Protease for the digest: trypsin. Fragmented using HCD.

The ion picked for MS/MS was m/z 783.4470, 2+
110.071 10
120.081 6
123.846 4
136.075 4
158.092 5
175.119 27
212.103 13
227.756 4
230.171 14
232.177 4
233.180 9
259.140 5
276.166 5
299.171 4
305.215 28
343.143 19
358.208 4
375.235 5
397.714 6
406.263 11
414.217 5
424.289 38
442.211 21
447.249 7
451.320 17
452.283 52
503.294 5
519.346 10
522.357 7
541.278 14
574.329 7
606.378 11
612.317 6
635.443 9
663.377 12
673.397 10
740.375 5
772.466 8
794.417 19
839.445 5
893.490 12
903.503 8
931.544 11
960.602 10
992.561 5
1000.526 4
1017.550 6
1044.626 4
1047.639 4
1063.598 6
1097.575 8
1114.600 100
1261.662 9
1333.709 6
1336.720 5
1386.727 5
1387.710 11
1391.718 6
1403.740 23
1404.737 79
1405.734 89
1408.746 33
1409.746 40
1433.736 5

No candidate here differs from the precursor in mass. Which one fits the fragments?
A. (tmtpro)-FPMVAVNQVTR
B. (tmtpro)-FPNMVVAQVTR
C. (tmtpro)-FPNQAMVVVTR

Pick B, (tmtpro)-FPNMVVAQVTR.

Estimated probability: 99%
Peak identities:
- 1114.60: y10
- 452.28: b1
- 424.29: a1
- 305.22: cleaved tag
- 175.12: y1
- 442.21: int. PNMV
- 794.42: b4
- 343.14: int. PNM
- 541.28: int. PNMVV
- 893.49: b5
- 663.38: b3
- 673.40: y6
- 772.47: y7
- 1097.58: y10-NH3
- 903.50: y8
- 574.33: y5
- 612.32: int. PNMVVA
- 1063.60: b7
- 1017.55: y9
- 120.08: imm F
- 992.56: b6
- 259.14: y2-NH3
- 276.17: y2
- 375.24: y3
- 503.29: y4
- 158.09: y1-NH3
- 299.17: int. VAQ
- 1000.53: y9-NH3
- 358.21: y3-NH3